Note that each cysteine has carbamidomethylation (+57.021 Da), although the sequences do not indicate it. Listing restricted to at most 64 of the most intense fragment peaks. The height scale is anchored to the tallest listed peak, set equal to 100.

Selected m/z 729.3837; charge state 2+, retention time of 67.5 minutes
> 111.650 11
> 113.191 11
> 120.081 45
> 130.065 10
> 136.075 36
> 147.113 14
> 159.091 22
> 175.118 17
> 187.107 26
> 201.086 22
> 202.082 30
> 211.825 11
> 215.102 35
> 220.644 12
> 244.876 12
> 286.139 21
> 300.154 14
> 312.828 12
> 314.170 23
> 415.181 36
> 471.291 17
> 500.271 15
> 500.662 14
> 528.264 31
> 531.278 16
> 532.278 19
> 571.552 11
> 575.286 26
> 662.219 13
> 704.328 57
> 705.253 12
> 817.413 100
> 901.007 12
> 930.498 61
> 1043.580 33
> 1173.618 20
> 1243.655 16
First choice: DVAELLLENTANR [0.99]
PTMs: none
Calculated monoisotopic mass: 1456.7522 Da
Precursor mass error: +0.5 ppm
Share of listed intensity explained: 60%
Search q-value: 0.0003
Protein: Ankyrin repeat domain-containing protein 17-like (LOC116303848, A0A6P8ISM6)
Location: 449-461
Observed mass: 1456.753 Da
Explained peaks: y1 = 175.118, y5 = 575.286, y6 = 704.328, y7 = 817.413, y8 = 930.498, y9 = 1043.580, y11 = 1243.655, b2 = 215.102, b3 = 286.139, b4 = 415.181, b5 = 528.264, a2 = 187.107, a5 = 500.271, int. AE = 201.086, int. VAE = 300.154, int. AEL = 314.170

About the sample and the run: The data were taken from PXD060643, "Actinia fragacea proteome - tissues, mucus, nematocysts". The material is from Actinia fragacea. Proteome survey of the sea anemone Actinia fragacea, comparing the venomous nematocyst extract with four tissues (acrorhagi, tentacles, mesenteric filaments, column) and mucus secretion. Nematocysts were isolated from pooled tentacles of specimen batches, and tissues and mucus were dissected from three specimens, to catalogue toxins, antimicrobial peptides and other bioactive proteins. Experimental condition: material: nematocysts; extract: SDT buffer protein extract, trypsin digest. The peptides result from digestion with trypsin. Spectra were acquired on Q Exactive HF.